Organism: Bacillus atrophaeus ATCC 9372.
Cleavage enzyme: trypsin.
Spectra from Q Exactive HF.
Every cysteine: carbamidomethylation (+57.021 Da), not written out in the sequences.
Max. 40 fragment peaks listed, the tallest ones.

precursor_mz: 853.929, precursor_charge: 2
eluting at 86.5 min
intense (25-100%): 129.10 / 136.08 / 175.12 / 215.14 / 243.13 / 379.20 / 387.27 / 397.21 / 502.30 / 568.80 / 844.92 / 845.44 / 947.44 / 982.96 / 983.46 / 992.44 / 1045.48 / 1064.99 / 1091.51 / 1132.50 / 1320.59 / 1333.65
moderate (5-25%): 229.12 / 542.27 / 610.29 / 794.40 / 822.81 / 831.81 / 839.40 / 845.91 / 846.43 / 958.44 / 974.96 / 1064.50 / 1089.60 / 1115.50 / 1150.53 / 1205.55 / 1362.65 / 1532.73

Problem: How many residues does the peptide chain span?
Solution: It has 13 residues.

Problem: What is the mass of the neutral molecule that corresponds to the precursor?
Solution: 1705.843 Da, obtained as 2 × (m/z − 1.00728).

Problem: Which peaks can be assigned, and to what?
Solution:
- y1, 175.12
- y3, 387.27
- y4, 502.30
- y6, 794.40
- y8(2+), 568.80
- b2, 229.12
- b9, 1205.55
- b10, 1320.59
- b12, 1532.73
- y10-NH3, 1362.65
- precursor-H2O(2+), 844.92
- immonium Y, 136.08

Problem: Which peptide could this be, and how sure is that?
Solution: EVVNEWRYEDLVR [confident, 99%]

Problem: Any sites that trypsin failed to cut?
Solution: 1 left uncut: after R7.